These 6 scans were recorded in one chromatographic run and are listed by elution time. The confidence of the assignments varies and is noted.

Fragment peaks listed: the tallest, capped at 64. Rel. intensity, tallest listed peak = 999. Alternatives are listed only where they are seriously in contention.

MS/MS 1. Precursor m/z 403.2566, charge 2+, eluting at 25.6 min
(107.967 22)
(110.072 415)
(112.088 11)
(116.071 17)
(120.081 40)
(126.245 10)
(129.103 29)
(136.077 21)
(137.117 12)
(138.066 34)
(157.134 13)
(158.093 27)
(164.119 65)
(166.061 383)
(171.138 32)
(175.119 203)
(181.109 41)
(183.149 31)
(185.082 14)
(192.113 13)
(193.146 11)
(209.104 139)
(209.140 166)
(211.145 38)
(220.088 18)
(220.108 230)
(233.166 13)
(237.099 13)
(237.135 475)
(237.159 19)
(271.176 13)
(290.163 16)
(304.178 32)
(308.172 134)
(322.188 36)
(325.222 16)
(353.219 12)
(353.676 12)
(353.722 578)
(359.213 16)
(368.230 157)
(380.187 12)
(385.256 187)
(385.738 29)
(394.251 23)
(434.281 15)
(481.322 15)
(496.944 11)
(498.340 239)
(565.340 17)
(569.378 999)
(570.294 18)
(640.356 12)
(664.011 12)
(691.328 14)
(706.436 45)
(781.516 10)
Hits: {"VHAIPLR": 0.99}
Precursor mass error: +2.0 ppm | Cleavages seen: 5 of 6
Assigned peaks: {"y(5)+": 569.378, "y(6)++": 353.722, "b(2)+": 237.135, "Imm-H": 110.072, "y(4)+": 498.340, "y(1)+": 175.119, "y(3)+": 385.256, "a(2)+": 209.140, "y(3)-NH3+": 368.230, "HA internal": 209.104, "b(3)+": 308.172, "y(6)+": 706.436, "HA-CO internal": 181.109, "IP internal": 211.145, "HAI internal": 322.188, "IP-CO internal": 183.149, "y(1)-NH3+": 158.093, "parent-H2O++": 394.251, "b(3)-H2O+": 290.163, "y(2)-NH3+": 271.176, "Imm-R-NH3": 112.088}

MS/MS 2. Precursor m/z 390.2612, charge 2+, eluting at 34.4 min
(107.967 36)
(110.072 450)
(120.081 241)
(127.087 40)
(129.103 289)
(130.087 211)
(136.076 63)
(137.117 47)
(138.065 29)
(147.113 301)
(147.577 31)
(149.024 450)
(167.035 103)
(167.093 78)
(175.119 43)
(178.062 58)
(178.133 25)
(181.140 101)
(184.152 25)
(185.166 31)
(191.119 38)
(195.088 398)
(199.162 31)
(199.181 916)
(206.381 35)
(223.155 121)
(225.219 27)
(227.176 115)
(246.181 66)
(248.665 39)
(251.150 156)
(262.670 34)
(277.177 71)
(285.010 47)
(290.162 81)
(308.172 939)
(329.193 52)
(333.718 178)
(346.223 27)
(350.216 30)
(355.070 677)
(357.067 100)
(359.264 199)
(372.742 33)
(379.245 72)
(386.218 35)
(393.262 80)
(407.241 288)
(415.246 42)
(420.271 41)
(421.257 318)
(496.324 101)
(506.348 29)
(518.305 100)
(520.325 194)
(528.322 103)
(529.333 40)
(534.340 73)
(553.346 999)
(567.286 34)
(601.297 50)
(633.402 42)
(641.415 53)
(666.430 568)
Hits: {"LLGHLVK": 0.99}
Precursor mass error: +1.7 ppm | Cleavages seen: 6 of 6
Assigned peaks: {"y(5)+": 553.346, "LGH internal": 308.172, "a(2)+": 199.181, "y(6)+": 666.430, "Imm-H": 110.072, "GH internal": 195.088, "b(4)+": 421.257, "y(1)+": 147.113, "y(1)-H2O+": 129.103, "GHLV internal": 407.241, "y(1)-NH3+": 130.087, "y(3)+": 359.264, "y(6)++": 333.718, "HL internal": 251.150, "HL-CO internal": 223.155, "b(2)+": 227.176, "y(4)+": 496.324, "a(4)+": 393.262, "GH-CO internal": 167.093, "b(5)+": 534.340, "y(5)++": 277.177, "y(2)+": 246.181, "y(4)++": 248.665, "HLV internal": 350.216, "a(5)+": 506.348}

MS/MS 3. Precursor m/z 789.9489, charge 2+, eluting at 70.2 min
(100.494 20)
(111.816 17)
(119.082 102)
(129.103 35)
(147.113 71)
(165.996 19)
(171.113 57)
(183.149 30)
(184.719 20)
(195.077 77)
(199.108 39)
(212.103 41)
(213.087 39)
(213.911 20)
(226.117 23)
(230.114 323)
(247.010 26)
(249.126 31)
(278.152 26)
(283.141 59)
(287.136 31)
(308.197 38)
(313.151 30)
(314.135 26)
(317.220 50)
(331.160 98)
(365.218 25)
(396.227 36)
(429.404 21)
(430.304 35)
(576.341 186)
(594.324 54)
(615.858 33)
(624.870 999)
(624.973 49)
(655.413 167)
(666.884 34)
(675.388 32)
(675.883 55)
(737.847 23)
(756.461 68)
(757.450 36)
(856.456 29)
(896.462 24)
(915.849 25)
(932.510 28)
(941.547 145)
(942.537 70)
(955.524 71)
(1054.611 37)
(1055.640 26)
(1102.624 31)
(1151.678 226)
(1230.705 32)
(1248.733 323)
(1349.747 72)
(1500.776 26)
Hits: {"TQTPPLGQTPQLGLK": 0.99}
Precursor mass error: +3.5 ppm | Cleavages seen: 10 of 14
Assigned peaks: {"y(12)++": 624.870, "b(2)+": 230.114, "y(12)+": 1248.733, "y(11)+": 1151.678, "y(11)++": 576.341, "y(6)+": 655.413, "y(9)+": 941.547, "b(3)+": 331.160, "y(1)+": 147.113, "y(7)+": 756.461, "LG internal": 171.113, "PPLGQT internal": 594.324, "y(3)+": 317.220, "b(2)-H2O+": 212.103, "b(2)-NH3+": 213.087, "TP internal": 199.108, "PPL internal": 308.197, "y(10)+": 1054.611, "PLGQ internal": 396.227, "y(4)+": 430.304, "y(1)-H2O+": 129.103, "y(13)-NH3++": 666.884, "y(12)-H2O++": 615.858, "y(12)-H2O+": 1230.705, "y(13)++": 675.388, "GQT internal": 287.136, "b(3)-H2O+": 313.151, "b(3)-NH3+": 314.135, "PPLG internal": 365.218, "PQ internal": 226.117}

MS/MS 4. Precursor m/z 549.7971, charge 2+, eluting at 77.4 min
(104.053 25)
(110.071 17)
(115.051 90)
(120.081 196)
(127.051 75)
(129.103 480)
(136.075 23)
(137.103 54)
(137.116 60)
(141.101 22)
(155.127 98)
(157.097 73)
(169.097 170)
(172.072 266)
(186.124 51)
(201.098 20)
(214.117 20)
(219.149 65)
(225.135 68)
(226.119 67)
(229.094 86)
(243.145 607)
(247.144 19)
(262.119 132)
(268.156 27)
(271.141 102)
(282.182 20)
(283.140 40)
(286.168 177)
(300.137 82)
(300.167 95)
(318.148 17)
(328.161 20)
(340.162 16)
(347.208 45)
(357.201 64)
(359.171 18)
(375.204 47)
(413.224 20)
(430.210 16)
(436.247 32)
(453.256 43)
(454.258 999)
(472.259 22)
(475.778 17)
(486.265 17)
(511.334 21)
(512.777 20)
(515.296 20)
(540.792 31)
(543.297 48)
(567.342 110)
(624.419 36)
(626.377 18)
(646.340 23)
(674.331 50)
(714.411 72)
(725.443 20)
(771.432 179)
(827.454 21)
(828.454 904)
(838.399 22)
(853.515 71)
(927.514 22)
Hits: {"NGVSDIKTHK": 0.55, "anything else": 0.45}
Assigned peaks: {"y(7)+": 828.454, "a(3)+": 243.145, "y(1)-H2O+": 129.103, "b(2)+": 172.072, "b(3)+": 271.141, "parent-H2O++": 540.792, "y(8)+": 927.514, "Imm-H": 110.071, "b(4)-H2O+": 340.162}

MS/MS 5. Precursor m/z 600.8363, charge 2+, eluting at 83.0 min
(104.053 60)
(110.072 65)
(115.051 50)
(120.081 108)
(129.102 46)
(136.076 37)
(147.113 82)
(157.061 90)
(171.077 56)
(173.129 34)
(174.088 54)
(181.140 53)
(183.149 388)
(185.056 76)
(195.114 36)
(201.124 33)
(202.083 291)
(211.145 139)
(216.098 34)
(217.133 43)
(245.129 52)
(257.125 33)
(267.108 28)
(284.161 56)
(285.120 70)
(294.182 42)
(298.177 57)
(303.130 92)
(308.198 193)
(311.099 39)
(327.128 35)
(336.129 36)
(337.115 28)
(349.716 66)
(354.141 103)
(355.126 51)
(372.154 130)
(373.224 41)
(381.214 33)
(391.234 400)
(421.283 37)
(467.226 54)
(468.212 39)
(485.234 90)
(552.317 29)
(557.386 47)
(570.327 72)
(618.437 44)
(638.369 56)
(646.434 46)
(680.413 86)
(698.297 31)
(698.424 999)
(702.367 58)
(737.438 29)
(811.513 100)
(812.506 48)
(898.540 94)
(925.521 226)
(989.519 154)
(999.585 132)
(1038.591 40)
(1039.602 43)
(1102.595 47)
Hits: {"SNTSLPPLPFK": 0.99}
Precursor mass error: +2.5 ppm | Cleavages seen: 7 of 10
Assigned peaks: {"y(6)+": 698.424, "y(3)+": 391.234, "LP-CO internal": 183.149, "b(2)+": 202.083, "LPP internal": 308.198, "LP internal": 211.145, "y(9)+": 999.585, "b(4)-H2O+": 372.154, "Imm-F": 120.081, "y(7)+": 811.513, "y(8)+": 898.540, "b(3)+": 303.130, "b(5)-H2O+": 485.234, "y(1)+": 147.113, "b(2)-NH3+": 185.056, "b(3)-H2O+": 285.120, "y(6)++": 349.716, "SLP internal": 298.177, "a(2)+": 174.088, "PF internal": 245.129, "y(1)-H2O+": 129.102, "PF-CO internal": 217.133, "y(2)+": 294.182, "y(3)-H2O+": 373.224, "LPPL internal": 421.283, "PP internal": 195.114, "NT internal": 216.098, "SL-CO internal": 173.129, "SL internal": 201.124, "PPLPF internal": 552.317}

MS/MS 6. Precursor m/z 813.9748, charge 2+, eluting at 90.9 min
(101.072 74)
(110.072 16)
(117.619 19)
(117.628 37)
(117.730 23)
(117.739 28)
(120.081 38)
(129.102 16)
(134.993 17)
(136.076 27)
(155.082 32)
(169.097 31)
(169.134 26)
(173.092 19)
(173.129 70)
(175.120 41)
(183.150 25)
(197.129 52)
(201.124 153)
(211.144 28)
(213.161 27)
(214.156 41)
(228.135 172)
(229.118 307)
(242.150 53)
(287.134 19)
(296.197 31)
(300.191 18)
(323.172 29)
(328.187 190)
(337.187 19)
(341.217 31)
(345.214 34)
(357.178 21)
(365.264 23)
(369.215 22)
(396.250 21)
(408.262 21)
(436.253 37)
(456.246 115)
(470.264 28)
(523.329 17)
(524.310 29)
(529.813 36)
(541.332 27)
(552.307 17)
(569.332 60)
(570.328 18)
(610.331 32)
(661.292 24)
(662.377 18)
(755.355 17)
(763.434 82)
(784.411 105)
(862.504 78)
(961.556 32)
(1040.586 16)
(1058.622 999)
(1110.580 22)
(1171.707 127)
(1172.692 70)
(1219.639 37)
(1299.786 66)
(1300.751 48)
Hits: {"DLVQLPVVTSSTIVR": 0.99}
Precursor mass error: -0.1 ppm | Cleavages seen: 9 of 14
Assigned peaks: {"y(10)+": 1058.622, "b(2)+": 229.118, "b(3)+": 328.187, "VQ internal": 228.135, "a(2)+": 201.124, "y(11)+": 1171.707, "b(4)+": 456.246, "y(7)+": 763.434, "y(8)+": 862.504, "Imm-Q": 101.072, "b(5)+": 569.332, "QL internal": 242.150, "PV internal": 197.129, "y(1)+": 175.120, "QL-CO internal": 214.156, "y(10)++": 529.813, "y(9)+": 961.556, "PVV internal": 296.197, "LVQ internal": 341.217, "LP internal": 211.144, "LV internal": 213.161, "a(5)+": 541.332, "PV-CO internal": 169.134, "LP-CO internal": 183.150, "y(6)+": 662.377, "a(3)+": 300.191, "b(5)-NH3+": 552.307}

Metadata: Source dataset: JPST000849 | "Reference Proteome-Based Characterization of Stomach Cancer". Sampled organism(s): Homo sapiens. Recorded for this sample: strain: SNU-1; material: cells; health: stomach cancer; fraction: fraction 7. The digesting enzyme was trypsin. Fragmentation was carried out by HCD, with Q Exactive as the instrument.